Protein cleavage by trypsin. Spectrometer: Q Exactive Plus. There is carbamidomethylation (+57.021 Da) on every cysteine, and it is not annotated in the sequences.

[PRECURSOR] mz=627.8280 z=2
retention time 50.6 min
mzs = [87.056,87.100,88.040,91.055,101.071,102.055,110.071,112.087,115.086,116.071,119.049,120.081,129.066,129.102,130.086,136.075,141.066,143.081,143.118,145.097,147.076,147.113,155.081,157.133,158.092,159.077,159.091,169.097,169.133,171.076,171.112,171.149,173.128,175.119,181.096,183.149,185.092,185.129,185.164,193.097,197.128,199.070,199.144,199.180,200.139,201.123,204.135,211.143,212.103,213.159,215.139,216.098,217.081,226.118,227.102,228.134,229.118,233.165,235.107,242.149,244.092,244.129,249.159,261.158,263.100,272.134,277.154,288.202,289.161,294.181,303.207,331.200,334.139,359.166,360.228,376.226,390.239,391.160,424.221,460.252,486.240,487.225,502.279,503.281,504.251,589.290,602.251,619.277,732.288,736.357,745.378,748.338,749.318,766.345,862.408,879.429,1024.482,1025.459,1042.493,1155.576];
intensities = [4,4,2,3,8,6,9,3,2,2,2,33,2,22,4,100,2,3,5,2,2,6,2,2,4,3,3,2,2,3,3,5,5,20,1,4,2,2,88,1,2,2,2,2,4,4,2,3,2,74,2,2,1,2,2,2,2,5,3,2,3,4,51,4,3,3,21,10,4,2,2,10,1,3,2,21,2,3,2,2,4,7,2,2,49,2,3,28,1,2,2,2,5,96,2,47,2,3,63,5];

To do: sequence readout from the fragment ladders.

Neutral mass 1253.641 Da (precursor m/z 627.8280, 2+).

y series from the C-terminal end, starting value H2O + H+ (19.018):
y1 175.119: +156.101 = R
y2 289.161: +114.042 = N
y4 504.251: +215.090 = maybe N + T, or Q + S; order not shown
y5 619.277: +115.026 = D
y6 766.345: +147.068 = F
y7 879.429: +113.084 = L/I
y8 1042.493: +163.064 = Y
y9 1155.576: +113.083 = L/I
Remaining mass between the last y ion and MH+: 99.07 = V

Take a proton (1.007) as the start and read the b series from the N-terminus:
b2 213.159: +212.152 = maybe L/I + V; order not shown
b3 376.226: +163.067 = Y

Putting the steps together: VLYLFD{215.090}NR. This is not a full sequence. Mass does not tell L from I, so L stands for either.

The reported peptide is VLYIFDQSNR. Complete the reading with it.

Gap 215.090 -> QS (215.091)
Whole peptide: calculated 1253.640 Da, measured 1253.641.

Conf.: firm
Annotation:
* 87.056 = imm. N
* 88.040 = imm. D
* 101.071 = imm. Q
* 112.087 = imm. R-NH3
* 120.081 = imm. F
* 136.075 = imm. Y
* 158.092 = y1-NH3+
* 175.119 = y1+
* 185.164 = a2+
* 213.159 = b2+
* 216.098 = int QS
* 233.165 = int IF-CO
* 235.107 = int FD-CO
* 244.092 = int DQ
* 249.159 = int LY-CO
* 261.158 = int IF
* 263.100 = int FD
* 272.134 = y2-NH3+
* 277.154 = int LY
* 289.161 = y2+
* 359.166 = y3-NH3+
* 376.226 = b3+
* 390.239 = int LYI
* 391.160 = int FDQ
* 424.221 = int YIF
* 486.240 = y4-H2O+
* 487.225 = y4-NH3+
* 504.251 = y4+
* 602.251 = y5-NH3+
* 619.277 = y5+
* 748.338 = y6-H2O+
* 749.318 = y6-NH3+
* 766.345 = y6+
* 862.408 = y7-NH3+
* 879.429 = y7+
* 1024.482 = y8-H2O+
* 1025.459 = y8-NH3+
* 1042.493 = y8+
* 1155.576 = y9+